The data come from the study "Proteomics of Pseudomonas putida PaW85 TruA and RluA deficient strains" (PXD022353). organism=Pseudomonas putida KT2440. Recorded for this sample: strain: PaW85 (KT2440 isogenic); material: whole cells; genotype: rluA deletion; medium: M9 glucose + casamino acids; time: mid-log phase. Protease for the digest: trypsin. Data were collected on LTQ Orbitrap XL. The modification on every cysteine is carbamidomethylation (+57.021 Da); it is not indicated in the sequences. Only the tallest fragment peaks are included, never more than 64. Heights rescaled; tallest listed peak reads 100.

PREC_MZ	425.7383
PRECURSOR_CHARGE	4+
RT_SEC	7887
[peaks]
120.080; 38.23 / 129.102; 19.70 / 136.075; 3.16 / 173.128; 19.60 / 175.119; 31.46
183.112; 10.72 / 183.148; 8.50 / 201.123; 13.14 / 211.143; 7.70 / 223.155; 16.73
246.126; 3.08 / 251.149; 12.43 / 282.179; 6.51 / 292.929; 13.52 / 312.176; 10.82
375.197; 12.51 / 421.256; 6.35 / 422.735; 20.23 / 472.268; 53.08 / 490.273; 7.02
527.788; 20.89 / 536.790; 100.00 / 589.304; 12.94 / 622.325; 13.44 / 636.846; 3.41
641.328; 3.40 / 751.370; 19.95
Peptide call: VTVQSLEVVRVDAER
Est. probability: 0.99
Other candidates: none in contention
Modified residues: none | Chemical formula: C72H126N22O25 | Intensity explained: 60% | Source protein: Large ribosomal subunit protein uL3 (rplC, Q88QN5) | Protein positions: 170-184 | Precursor neutral mass: 1698.924 Da | Order not shown by the fragments: V1-T2, V3-Q4, S5-L6, V9-D12, A13-E14
Labelled peaks:
- y9++, 536.790
- y8++, 472.268
- y1, 175.119
- y9-H2O++, 527.788
- y7++, 422.735
- a2, 173.128
- b2, 201.123
- y3, 375.197
- b2-H2O, 183.112
- b3-H2O, 282.179
- y11++, 636.846